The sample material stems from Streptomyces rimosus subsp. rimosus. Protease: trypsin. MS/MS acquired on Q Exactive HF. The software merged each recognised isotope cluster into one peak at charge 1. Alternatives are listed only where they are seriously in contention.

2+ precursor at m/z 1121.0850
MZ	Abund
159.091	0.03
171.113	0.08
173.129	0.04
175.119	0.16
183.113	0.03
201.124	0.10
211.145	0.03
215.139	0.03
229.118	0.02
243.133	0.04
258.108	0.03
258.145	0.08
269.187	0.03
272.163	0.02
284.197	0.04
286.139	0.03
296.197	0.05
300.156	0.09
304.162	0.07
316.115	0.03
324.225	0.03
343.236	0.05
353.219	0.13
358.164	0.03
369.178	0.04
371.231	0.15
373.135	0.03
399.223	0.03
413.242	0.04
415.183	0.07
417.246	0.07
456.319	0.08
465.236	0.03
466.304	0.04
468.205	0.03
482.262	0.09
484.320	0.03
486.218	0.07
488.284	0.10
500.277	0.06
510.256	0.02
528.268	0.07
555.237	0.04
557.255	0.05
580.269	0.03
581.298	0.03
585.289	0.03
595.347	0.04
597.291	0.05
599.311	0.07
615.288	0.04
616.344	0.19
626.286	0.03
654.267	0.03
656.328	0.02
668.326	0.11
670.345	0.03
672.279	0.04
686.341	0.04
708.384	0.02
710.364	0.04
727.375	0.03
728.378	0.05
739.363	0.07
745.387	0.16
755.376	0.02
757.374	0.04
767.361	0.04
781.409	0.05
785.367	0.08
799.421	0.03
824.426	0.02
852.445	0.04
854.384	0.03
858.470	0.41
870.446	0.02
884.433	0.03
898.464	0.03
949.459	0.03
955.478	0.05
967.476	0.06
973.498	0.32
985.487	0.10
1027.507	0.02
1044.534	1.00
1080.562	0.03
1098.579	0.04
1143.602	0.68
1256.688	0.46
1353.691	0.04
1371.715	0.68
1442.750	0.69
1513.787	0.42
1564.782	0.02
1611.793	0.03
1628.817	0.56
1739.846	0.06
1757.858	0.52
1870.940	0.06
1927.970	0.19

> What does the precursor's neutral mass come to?
2240.155 Da; that is (m/z − 1.00728) times 2.

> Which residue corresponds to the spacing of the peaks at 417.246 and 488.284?
Here the gap is 71.038, a match for alanine (A) with its residue mass of 71.037.

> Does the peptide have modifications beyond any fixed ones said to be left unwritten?
No reportable modification.

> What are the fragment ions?
171.113 [int. IG] | 173.129 [a2] | 175.119 [y1] | 183.113 [b2-H2O] | 201.124 [b2] | 215.139 [int. LE-CO] | 229.118 [int. DL] | 243.133 [int. LE] | 258.108 [int. EQ] | 258.145 [int. SIG] | 284.197 [int. IGL] | 286.139 [int. VAD] | 296.197 [b3-H2O] | 300.156 [int. GLE] | 304.162 [y2] | 316.115 [int. EDA] | 343.236 [a4] | 353.219 [b4-H2O] | 358.164 [int. LED] | 371.231 [b4] | 373.135 [int. DAAD] | 399.223 [int. ADLV] | 413.242 [int. IGLE] | 415.183 [int. GLED] | 417.246 [y3] | 466.304 [b5-H2O] | 486.218 [int. DLEQ] | 488.284 [y4] | 595.347 [b6-H2O] | 599.311 [y5-NH3] | 616.344 [y5] | 727.375 [y6-H2O] | 728.378 [b7] | 745.387 [y6] | 781.409 [b8-H2O] | 799.421 [b8] | 852.445 [b9-H2O] | 858.470 [y7] | 967.476 [b10-H2O] | 973.498 [y8] | 985.487 [b10] | 1027.507 [y9-NH3] | 1044.534 [y9] | 1080.562 [b11-H2O] | 1098.579 [b11] | 1143.602 [y10] | 1256.688 [y11] | 1371.715 [y12] | 1442.750 [y13] | 1513.787 [y14] | 1611.793 [y15-NH3] | 1628.817 [y15] | 1739.846 [y16-H2O] | 1757.858 [y16] | 1870.940 [y17] | 1927.970 [y18]

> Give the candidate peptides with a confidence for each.
LSIGLEDAADLVADLEQALER
Chance of being right: 0.99

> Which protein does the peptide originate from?
Cystathionine gamma-synthase (metB3, A0ABY3ZDI7), residues 378 to 398.

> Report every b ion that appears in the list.
b2, b4, b7, b8, b10 and b11.

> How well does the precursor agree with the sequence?
Theoretical m/z = 1121.0841, thus error = +0.8 ppm.